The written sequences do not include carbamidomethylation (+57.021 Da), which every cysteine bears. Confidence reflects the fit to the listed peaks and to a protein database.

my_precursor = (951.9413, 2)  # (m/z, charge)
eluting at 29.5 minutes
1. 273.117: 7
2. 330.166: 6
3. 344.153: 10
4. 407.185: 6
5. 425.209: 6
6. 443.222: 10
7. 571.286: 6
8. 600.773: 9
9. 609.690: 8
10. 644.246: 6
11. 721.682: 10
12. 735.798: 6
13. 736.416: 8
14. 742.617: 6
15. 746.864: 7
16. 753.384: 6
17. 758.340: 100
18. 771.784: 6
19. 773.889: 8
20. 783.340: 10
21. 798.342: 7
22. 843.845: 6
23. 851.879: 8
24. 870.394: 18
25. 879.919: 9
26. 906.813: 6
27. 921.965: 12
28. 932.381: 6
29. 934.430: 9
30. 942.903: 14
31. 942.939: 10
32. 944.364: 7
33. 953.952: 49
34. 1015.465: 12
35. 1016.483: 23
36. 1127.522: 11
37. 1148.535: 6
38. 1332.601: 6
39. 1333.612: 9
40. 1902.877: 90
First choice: GSQAVQDTTGSLPQDGADR
Estimated probability: 0.90
Intensity explained: 56%
Backbone bonds with an ion: 7 of 18
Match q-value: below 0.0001
Measured neutral mass: 1901.868 Da
Residues whose order the peaks leave open: G1-S2, D7-T9, G10-L12, P13-R19
Peak annotations: 273.12 [b(3)] | 344.15 [b(4)] | 425.21 [b(5)-H2O] | 443.22 [b(5)] | 571.29 [b(6)] | 600.77 [y(12)-NH3^2] | 758.34 [y(7)] | 870.39 [b(9)-H2O] | 879.92 [y(17)^2] | 942.94 [precursor-H2O^2] | 1015.47 [y(10)] | 1127.52 [b(12)-H2O] | 1332.60 [y(13)] | 1333.61 [y(13) 13C] | 1902.88 [precursor]

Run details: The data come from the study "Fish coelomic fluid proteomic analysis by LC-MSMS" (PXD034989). Proteolysis was carried out with trypsin. Instrument = timsTOF Pro.